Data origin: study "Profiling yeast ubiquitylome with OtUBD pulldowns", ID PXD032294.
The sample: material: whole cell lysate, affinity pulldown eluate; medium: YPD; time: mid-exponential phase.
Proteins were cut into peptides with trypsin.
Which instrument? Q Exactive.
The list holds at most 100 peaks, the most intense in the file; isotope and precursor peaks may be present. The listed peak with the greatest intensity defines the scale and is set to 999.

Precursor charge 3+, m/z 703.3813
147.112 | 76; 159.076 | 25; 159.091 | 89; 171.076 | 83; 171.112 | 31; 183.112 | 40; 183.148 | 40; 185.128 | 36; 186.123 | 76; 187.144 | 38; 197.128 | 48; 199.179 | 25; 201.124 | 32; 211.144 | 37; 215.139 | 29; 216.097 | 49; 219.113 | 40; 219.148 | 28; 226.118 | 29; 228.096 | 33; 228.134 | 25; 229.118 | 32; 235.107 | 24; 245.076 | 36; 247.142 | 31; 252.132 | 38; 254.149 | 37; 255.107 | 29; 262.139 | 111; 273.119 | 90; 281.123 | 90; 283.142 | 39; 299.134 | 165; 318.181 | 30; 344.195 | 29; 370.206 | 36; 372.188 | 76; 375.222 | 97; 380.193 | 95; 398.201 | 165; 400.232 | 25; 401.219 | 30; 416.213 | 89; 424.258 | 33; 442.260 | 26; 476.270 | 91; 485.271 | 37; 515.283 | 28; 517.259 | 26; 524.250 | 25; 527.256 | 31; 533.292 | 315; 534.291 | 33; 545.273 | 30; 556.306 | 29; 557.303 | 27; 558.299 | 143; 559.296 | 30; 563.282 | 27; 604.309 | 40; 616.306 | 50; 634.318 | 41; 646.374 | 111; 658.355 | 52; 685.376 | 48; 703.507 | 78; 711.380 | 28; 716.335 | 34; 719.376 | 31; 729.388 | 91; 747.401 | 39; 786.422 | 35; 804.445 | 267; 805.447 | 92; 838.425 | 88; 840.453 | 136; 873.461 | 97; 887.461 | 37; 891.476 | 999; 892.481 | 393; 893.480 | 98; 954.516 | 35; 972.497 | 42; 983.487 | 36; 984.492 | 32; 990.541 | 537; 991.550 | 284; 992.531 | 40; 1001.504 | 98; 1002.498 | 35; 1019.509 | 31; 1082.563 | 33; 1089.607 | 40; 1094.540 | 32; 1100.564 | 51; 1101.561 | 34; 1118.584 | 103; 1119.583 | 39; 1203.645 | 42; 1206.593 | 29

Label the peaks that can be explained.
mz,ion
147.112,y1
159.076,GT internal
171.112,LG internal
183.112,TV-H2O internal
185.128,AL internal
187.144,TI-CO internal
197.128,TI-H2O internal
201.124,TV internal
215.139,TI internal
216.097,b3
219.113,FA internal
219.148,VF-CO internal
228.134,GLG internal
229.118,ID internal
247.142,VF internal
255.107,GTN-H2O internal
262.139,y2
273.119,GTN internal
299.134,b4-H2O
318.181,VFA internal
372.188,GTNV internal
375.222,y3
398.201,b5-H2O
416.213,b5
476.270,y4
515.283,y5-H2O
533.292,y5
534.291,y5 iso1
545.273,b6-H2O
563.282,b6
616.306,b7-H2O
634.318,b7
646.374,y6
729.388,b8-H2O
747.401,b8
804.445,y8
805.447,y8 iso1
873.461,y9-H2O
887.461,b10-H2O
891.476,y9
892.481,y9 iso1
893.480,y9 iso2
990.541,y10
991.550,y10 iso1
1001.504,b11-H2O
1019.509,b11
1089.607,y11
1100.564,b12-H2O
1101.561,b12-H2O iso1
1118.584,b12
1119.583,b12 iso1
1203.645,y12

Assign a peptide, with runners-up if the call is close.
AGSTVFALGTNVVSTGLGTIDK, 0.99